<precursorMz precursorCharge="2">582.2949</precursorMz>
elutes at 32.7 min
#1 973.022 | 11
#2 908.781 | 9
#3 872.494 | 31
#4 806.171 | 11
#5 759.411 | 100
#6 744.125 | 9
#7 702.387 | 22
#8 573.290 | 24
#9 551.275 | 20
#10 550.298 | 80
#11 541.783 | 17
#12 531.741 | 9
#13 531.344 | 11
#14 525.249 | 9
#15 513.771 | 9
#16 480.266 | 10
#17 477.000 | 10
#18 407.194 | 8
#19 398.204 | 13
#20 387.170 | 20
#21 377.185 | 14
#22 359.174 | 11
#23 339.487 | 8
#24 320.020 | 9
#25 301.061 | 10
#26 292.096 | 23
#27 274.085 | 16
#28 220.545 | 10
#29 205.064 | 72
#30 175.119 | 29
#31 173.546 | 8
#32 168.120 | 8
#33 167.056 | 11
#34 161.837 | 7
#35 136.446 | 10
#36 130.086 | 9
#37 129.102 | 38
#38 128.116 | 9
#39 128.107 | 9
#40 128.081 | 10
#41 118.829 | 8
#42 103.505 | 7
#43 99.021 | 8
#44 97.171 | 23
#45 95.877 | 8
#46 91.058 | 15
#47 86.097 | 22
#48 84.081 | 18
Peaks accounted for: 175.119: y1+ +R, 702.387: y7+, 759.411: y8+ +G, 872.494: y9+ +I, 480.266: y10++ +S, 205.064: b2+ +M[+15.9949]G, 292.096: b3+ +S, 274.085: b3-H2O+, 387.170: b4-H2O+, 398.204: b5-CH4SO+, 550.298: precursor-CH4SO++, 573.290: precursor-H2O++, 84.081: imm K-NH3, 86.097: imm L/I
Interpretation: M[+15.9949]GSIGGGDGIKR
Posterior probability: 90%
Molecular formula: C46H82N16O17S; Monoisotopic mass: 1162.5765 Da; Bonds covered: 5 of 11; Measured neutral mass: 1162.575 Da; Residues the ladder does not order: M1-G2, G6-K11

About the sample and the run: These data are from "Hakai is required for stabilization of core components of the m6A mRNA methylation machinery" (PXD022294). Material from Drosophila melanogaster was analysed. The sample: strain: S2R+; material: cells; genotype: control knockdown (lacZ dsRNA). The protease here was trypsin. Tandem mass spectra were obtained on Q Exactive Plus by means of HCD fragmentation.